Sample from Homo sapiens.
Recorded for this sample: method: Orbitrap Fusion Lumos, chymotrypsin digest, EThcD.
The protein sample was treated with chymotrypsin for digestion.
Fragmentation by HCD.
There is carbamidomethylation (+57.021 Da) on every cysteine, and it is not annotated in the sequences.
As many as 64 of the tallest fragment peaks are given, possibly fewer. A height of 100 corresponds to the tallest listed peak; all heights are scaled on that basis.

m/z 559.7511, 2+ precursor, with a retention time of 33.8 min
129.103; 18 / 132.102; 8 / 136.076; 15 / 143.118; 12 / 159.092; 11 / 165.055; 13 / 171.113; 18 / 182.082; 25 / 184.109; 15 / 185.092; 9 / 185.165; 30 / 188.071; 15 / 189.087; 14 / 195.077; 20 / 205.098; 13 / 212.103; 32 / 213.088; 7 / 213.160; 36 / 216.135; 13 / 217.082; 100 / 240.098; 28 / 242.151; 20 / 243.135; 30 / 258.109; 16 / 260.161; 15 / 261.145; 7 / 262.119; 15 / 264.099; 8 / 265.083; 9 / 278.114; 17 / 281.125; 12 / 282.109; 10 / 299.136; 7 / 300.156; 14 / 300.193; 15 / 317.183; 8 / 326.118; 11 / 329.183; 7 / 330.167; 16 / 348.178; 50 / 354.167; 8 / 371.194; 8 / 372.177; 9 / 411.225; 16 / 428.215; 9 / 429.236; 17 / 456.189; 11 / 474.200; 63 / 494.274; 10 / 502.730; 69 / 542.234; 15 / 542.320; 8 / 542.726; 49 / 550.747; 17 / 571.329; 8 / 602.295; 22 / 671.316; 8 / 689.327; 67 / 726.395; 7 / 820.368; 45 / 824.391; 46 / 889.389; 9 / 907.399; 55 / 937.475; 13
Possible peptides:
* NPSMSKPDGW	firm, 99%
Modified residues: none; Molecular formula: C48H71N13O16S; Theoretical neutral mass: 1117.4862 Da; Precursor mass error: +1.3 ppm; Intensity explained: 39%; Protein match: Betaine--homocysteine S-methyltransferase 1 (BHMT, Q93088); Location: 364-373; Neutral mass: 1117.488 Da
Matched peaks: 159.092: Imm-W; 184.109: a2; 195.077: b2-NH3; 205.098: y1; 212.103: b2; 262.119: y2; 281.125: b3-H2O; 282.109: b3-NH3; 299.136: b3; 428.215: internal SKPD; 456.189: y4-H2O; 474.200: y4; 502.730: y9 2+; 550.747: parent-H2O 2+; 602.295: y5; 671.316: y6-H2O; 689.327: y6; 820.368: y7; 889.389: y8-H2O; 907.399: y8